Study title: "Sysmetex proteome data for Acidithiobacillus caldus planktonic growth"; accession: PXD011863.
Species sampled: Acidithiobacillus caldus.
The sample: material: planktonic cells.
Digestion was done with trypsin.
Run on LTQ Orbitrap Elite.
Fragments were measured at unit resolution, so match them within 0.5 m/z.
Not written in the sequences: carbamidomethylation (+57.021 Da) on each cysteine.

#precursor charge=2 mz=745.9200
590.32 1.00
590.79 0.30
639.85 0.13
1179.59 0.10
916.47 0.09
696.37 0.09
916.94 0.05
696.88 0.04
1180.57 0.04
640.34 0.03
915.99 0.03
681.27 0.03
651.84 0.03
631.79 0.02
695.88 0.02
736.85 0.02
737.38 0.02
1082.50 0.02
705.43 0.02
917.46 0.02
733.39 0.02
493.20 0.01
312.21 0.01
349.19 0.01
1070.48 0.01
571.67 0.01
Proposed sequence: VIVPPPATVDAANAR
Reliability: 0.90
Modifications: none
Calculated mass: 1489.8253 Da
Precursor error: +0.1 ppm
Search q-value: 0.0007
Source protein: Peroxiredoxin (BAE27_01035, A0A1E7YS13)
Neutral mass: 1489.825 Da
Stretches of unproven order: P5-R15
Identified fragments:
590.32: y12++
639.85: y13++
1179.59: y12
696.37: y14++
1180.57: y12 isotope
736.85: parent-H2O++
1082.50: y11
312.21: b3